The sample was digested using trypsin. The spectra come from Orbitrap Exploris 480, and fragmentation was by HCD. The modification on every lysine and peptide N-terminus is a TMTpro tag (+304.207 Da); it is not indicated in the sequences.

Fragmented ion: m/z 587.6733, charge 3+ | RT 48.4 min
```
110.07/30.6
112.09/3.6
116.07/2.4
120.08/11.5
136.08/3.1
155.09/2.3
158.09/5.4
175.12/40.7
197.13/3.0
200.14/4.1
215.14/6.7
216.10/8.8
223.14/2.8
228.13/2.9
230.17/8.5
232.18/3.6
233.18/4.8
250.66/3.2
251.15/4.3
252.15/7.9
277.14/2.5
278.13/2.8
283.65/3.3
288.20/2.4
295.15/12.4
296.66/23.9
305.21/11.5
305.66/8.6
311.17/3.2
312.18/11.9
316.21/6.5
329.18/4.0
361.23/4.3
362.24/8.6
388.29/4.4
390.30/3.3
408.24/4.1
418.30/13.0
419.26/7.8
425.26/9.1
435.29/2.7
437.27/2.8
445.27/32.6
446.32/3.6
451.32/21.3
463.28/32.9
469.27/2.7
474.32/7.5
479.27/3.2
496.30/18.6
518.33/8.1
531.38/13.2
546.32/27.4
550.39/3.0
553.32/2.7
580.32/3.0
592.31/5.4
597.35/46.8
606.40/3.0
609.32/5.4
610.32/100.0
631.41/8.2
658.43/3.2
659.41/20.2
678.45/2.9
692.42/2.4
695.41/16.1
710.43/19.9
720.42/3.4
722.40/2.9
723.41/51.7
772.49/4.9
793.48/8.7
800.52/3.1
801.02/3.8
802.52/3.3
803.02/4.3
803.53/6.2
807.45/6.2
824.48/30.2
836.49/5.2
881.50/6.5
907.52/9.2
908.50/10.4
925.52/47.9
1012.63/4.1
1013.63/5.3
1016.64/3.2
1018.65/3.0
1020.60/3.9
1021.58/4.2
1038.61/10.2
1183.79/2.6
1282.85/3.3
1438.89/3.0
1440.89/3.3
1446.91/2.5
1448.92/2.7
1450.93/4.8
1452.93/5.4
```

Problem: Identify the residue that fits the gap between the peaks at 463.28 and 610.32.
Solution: Peak-to-peak difference 147.04; matches methionine (M) with oxidation, residue mass 147.04.

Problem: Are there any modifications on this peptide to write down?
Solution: Yes. The peptide carries the following: oxidation on M3.

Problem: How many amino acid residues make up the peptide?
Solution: Number of residues: 13.

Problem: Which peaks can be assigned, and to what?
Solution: 175.12 y1 +R | 312.18 y2 +H | 425.26 y3 +L | 496.30 y4 +A | 597.35 y5 +T | 710.43 y6 +L | 824.48 y7 +N | 925.52 y8 +T | 1038.61 y9 +L | 362.24 b1 +G | 463.28 b2 +T | 610.32 b3 +M(ox) | 723.41 b4 +I | 836.49 b5 +L | 158.09 y1-17 | 295.15 y2-17 | 408.24 y3-17 | 479.27 y4-17 | 580.32 y5-17 | 692.42 y6-18 | 807.45 y7-17 | 907.52 y8-18 | 908.50 y8-17 | 1020.60 y9-18 | 1021.58 y9-17 | 445.27 b2-18 | 546.32 b3-64 | 592.31 b3-18 | 659.41 b4-64 | 772.49 b5-64 | 435.29 a2 | 695.41 a4 | 197.13 internal LT-18 | 200.14 internal NL-28 | 215.14 internal LT | 216.10 internal TN | 228.13 internal NL | 251.15 internal LH | 311.17 internal LTN-18 | 329.18 internal LTN | 110.07 immonium H | 112.09 immonium R-17 | 305.21 tag ion

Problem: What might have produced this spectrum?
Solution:
  GTM(ox)ILTNLTALHR [confident]